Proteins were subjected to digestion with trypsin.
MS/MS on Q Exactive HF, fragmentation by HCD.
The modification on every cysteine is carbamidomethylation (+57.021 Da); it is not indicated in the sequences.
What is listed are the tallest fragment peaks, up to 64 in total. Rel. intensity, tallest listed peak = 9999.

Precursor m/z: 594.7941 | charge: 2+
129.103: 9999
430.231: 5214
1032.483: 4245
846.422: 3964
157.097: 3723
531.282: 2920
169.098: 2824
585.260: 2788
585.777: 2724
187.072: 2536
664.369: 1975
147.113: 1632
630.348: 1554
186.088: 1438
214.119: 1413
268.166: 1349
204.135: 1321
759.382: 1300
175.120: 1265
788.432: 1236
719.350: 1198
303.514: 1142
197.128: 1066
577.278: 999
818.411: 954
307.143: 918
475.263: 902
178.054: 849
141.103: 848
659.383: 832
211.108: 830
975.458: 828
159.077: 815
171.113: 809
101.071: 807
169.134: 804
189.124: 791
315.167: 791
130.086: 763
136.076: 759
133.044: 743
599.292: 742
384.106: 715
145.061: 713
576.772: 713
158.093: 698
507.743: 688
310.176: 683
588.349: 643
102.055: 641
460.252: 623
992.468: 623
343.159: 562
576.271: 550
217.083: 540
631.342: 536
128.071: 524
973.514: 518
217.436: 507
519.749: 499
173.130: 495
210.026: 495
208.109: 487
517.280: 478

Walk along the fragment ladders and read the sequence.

The neutral mass of the precursor (m/z 594.7941, 2+) is 1187.574 Da.

Reading the y ions from the C-terminus, with water plus a proton (19.018) as the start:
y1 147.113: +128.095 = K
y2 204.135: +57.022 = G
y4 430.231: +226.096 = a gap that fits E + P (order open)
y5 531.282: +101.051 = T
y6 630.348: +99.066 = V
y7 759.382: +129.034 = E
y8 846.422: +87.040 = S
y9 975.458: +129.036 = E
y10 1032.483: +57.025 = G
The gap from the last y ion to the whole peptide (MH+) is 156.10, which corresponds to a gap that fits R, or G + V (order open)

The b ions, taken from the N-terminus, build up from a proton (1.007):
b? 157.097: +156.090 = a gap that fits R, or G + V (order open)
b? 214.119: +57.022 = G
b? 343.159: +129.040 = E

So far the sequence reads <156.090>GESEVT<226.096>GK, with masses in place of the unread parts.

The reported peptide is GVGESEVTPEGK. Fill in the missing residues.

156.090 Da is GV, whose residues add up to 156.090.
226.096 Da is PE, whose residues add up to 226.095.
The peptide's calculated mass is 1187.567 Da.

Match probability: 99%
Explained peaks: {"129.10": "a2", "430.23": "y4", "1032.48": "y10", "846.42": "y8", "157.10": "b2", "531.28": "y5", "187.07": "internal GE", "147.11": "y1", "630.35": "y6", "214.12": "b3", "204.14": "y2", "759.38": "y7", "975.46": "y9", "159.08": "internal GE-CO", "315.17": "y3-H2O", "130.09": "y1-NH3", "507.74": "y10-H2O 2+", "102.06": "immonium E", "343.16": "b4", "217.08": "internal ES"}